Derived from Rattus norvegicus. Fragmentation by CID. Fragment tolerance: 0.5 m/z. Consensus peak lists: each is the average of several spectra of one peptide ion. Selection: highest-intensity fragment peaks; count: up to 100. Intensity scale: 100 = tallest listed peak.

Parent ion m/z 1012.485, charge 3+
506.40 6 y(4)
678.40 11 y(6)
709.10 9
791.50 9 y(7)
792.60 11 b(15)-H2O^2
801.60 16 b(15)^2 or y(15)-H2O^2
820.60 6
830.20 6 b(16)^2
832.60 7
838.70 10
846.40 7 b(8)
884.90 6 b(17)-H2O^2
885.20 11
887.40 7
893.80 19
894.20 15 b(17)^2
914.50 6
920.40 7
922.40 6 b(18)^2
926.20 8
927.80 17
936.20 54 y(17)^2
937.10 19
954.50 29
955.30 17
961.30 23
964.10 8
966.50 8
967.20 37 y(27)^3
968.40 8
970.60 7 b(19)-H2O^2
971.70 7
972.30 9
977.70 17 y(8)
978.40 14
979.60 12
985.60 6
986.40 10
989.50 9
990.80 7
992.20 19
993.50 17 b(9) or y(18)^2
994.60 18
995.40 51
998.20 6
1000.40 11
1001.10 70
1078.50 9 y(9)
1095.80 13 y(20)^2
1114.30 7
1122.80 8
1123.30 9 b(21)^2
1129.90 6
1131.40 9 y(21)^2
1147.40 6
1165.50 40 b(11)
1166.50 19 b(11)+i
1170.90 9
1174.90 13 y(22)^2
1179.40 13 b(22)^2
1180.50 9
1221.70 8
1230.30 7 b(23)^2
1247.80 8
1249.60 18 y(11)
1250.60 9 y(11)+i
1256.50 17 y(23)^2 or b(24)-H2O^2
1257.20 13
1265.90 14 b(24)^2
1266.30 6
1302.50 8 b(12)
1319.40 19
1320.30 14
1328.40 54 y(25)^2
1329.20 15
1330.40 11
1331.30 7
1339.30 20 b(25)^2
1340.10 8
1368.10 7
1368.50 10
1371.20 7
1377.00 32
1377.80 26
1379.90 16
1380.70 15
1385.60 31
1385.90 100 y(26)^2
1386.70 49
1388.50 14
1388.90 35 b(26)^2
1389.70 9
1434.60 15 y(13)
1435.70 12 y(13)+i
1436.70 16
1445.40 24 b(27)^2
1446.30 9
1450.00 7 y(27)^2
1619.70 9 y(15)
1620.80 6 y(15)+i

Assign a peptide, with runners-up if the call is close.
- HKDGSYSAFGDHNGQGQGNTWLTAFVLK - confident

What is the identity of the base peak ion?
That's y(26)^2 at m/z 1385.90, in other words the last 26 residues (DGSYSAFGDHNGQGQGNTWLTAFVLK), charge 2+.